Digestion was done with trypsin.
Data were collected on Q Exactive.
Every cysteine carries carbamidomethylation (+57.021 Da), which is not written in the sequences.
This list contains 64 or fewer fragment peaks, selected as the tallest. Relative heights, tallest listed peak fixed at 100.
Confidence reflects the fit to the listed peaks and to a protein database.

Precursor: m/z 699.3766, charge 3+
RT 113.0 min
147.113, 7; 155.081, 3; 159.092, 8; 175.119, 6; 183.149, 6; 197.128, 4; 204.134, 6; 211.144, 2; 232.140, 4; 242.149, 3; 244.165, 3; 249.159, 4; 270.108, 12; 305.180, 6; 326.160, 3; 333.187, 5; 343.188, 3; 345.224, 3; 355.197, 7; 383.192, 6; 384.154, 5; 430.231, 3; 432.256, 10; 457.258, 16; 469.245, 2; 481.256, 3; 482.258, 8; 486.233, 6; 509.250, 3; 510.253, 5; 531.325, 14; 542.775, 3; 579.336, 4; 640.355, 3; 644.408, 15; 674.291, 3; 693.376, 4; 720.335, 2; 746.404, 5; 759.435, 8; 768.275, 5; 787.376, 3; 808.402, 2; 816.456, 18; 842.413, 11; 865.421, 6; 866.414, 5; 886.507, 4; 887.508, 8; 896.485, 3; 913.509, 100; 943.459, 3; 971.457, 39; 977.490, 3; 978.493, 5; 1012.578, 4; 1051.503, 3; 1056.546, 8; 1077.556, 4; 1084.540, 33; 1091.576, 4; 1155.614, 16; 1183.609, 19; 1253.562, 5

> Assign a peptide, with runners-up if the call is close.
  WRPISSDELVPGDIVSIGR: very strong, 99%

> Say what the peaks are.
y1+ 175.119 | y2+ 232.140 | y3+ 345.224 | y4+ 432.256 | y5+ 531.325 | y6+ 644.408 | y7+ 759.435 | y8+ 816.456 | y9+ 913.509 | y9++ 457.258 | y10+ 1012.578 | b2+ 343.188 | b5+ 640.355 | b7+ 842.413 | b8+ 971.457 | b8++ 486.233 | b9+ 1084.540 | b9++ 542.775 | b10+ 1183.609 | y9-NH3+ 896.485 | b2-NH3+ 326.160 | a8+ 943.459 | a9+ 1056.546 | a10+ 1155.614 | precursor-H2O+++ 693.376 | PG internal 155.081 | PI-CO internal 183.149 | VP internal 197.128 | PI internal 211.144 | PGD internal 270.108 | PGDI internal 383.192 | PGDIV internal 482.258 | imm. W 159.092

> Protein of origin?
Endoplasmic reticulum transmembrane helix translocase (atp13a1, A0A8C4GWJ2), residues 306 to 324.

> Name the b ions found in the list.
b2, b5, b7, b8, b9 and b10.

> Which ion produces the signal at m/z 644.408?
The ion y6+ accounts for m/z 644.408: the last 6 residues (IVSIGR), charge 1+.

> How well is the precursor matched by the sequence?
Expected m/z 699.3760; deviation +0.8 ppm.